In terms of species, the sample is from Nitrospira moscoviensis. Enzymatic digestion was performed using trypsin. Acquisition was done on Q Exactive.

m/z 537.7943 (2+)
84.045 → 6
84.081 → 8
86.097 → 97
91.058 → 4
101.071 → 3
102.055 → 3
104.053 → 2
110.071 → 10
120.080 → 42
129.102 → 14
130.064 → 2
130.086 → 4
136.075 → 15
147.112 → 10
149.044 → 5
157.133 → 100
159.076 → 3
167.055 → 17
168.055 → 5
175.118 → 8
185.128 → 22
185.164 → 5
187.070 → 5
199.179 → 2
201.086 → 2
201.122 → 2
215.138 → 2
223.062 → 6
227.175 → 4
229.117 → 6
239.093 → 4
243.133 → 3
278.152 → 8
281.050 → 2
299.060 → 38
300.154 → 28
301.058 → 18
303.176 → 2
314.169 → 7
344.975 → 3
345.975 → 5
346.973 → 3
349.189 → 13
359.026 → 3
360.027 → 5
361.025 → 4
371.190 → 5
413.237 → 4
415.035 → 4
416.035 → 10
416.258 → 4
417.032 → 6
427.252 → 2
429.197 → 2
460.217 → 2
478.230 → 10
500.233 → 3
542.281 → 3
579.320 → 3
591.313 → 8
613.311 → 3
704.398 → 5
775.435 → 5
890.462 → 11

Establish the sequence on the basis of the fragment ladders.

The precursor appears at m/z 537.7943 with charge 2+; its neutral mass is 1073.574 Da.

Reading from the C-terminal end, the y series starts at water plus a proton (19.018):
y1 147.112: +128.094 = K
y2 278.152: +131.040 = M
y3 349.189: +71.037 = A
y4 478.230: +129.041 = E
y5 591.313: +113.083 = L/I
y6 704.398: +113.085 = L/I
y7 775.435: +71.037 = A
y8 890.462: +115.027 = D
MH+ exceeds the last y ion by 184.12, corresponding to perhaps A + L/I (order unknown)

Reading from the N-terminal end, the b series starts at a proton (1.007):
b2 185.128: +184.121 = perhaps A + L/I (order unknown)
b3 300.154: +115.026 = D
b4 371.190: +71.036 = A

These singly charged ions give only part of the sequence: (184.121 Da)DALLEAMK. L = Leu or Ile.

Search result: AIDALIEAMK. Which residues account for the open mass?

- AI: calculated 184.121, observed 184.121
Peptide mass: 1073.579 Da (calculated).

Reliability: almost certain
Peak identities: 147.112 is y1, 278.152 is y2, 349.189 is y3, 478.230 is y4, 591.313 is y5, 704.398 is y6, 775.435 is y7, 890.462 is y8, 185.128 is b2, 300.154 is b3, 371.190 is b4, 129.102 is y1-H2O, 130.086 is y1-NH3, 460.217 is y4-H2O, 157.133 is a2, 159.076 is DA-CO internal, 187.070 is DA internal, 199.179 is LI-CO internal, 201.086 is EA internal, 201.122 is ID-CO internal, 215.138 is IE-CO internal, 227.175 is LI internal, 229.117 is ID internal, 243.133 is IE internal, 314.169 is IEA internal, 413.237 is IDAL internal, 427.252 is ALIE internal, 84.045 is imm. E-H2O, 84.081 is imm. K-NH3, 86.097 is imm. L/I, 102.055 is imm. E, 104.053 is imm. M